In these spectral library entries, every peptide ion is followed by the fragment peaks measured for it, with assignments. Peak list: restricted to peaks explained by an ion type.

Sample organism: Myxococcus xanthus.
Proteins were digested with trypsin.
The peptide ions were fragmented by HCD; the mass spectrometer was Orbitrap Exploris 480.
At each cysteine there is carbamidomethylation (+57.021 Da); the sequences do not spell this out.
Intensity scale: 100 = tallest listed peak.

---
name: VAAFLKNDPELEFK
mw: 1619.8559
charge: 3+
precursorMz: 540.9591
MZ: [261.16, 276.17, 290.15, 294.18, 332.20, 358.17, 381.71, 403.23, 405.21, 423.22, 469.23, 471.26, 536.31, 551.78, 560.29, 608.32, 616.30, 616.83, 665.36, 690.37, 717.38, 725.88, 744.40, 752.89, 761.40, 762.40, 859.47, 877.43, 973.47, 974.47, 991.47, 1101.57, 1119.57, 1232.64]
intensity: [3, 5, 22, 48, 6, 6, 13, 7, 12, 14, 6, 8, 16, 4, 32, 4, 4, 29, 6, 40, 5, 84, 4, 4, 72, 100, 6, 14, 3, 4, 59, 3, 31, 10]
assignment: ["internal FL", "y2-H2O", "internal AAF", "y2", "internal AFL", "internal KND", "y6^2+", "internal AAFL", "y3-H2O", "y3", "internal PELE", "internal LKND", "y4", "y9-NH3^2+", "y9^2+", "y10-NH3^2+", "internal PELEF", "y10^2+", "y5", "y11^2+", "y12-NH3^2+", "y12^2+", "y6-H2O", "y13-NH3^2+", "y13^2+", "y6", "b8", "y7", "y8-H2O", "y8-H2O isotope", "y8", "y9-H2O", "y9", "y10"]
Estimated probability: 0.99

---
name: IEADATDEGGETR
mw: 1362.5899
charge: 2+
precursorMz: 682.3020
MZ: [276.17, 429.20, 462.23, 519.25, 648.29, 673.29, 763.32, 864.37, 935.41, 1050.44, 1121.48, 1250.51]
intensity: [16, 17, 14, 25, 24, 23, 31, 51, 35, 46, 100, 23]
assignment: ["y2", "b4", "y4", "y5", "y6", "parent-H2O^2+", "y7", "y8", "y9", "y10", "y11", "y12"]
Estimated probability: 0.99